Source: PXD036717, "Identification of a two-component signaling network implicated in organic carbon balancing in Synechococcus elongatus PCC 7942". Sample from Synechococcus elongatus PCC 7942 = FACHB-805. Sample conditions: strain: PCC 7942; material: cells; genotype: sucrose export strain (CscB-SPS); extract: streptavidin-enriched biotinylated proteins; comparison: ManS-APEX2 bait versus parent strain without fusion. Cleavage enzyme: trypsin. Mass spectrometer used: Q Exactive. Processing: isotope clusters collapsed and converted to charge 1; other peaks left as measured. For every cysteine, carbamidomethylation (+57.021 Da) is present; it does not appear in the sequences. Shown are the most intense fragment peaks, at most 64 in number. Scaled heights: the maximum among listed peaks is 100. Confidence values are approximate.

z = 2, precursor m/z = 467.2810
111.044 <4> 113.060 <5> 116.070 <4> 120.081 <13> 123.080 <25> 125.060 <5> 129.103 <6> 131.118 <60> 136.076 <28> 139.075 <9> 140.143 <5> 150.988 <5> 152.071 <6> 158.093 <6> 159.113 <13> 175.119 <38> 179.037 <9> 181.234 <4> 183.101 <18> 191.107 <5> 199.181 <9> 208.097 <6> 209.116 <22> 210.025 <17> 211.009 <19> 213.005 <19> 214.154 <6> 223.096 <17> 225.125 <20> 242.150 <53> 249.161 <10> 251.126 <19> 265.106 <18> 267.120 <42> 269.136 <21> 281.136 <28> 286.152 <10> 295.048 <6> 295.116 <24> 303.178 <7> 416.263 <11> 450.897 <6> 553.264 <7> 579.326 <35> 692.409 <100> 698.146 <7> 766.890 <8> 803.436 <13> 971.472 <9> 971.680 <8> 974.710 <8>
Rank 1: LQLYLQR - confident
Modifications: none; Share of listed intensity explained: 38%; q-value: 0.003; Organism: Synechococcus elongatus; Precursor neutral mass: 932.547 Da; Residues the ladder does not order: L1-Q2
Matched peaks: {"175.12": "y1", "303.18": "y2", "416.26": "y3", "579.33": "y4", "692.41": "y5", "242.15": "b2", "158.09": "y1-17", "286.15": "y2-17", "803.44": "y6-17", "225.13": "b2-17", "214.15": "a2", "136.08": "imm(Y)"}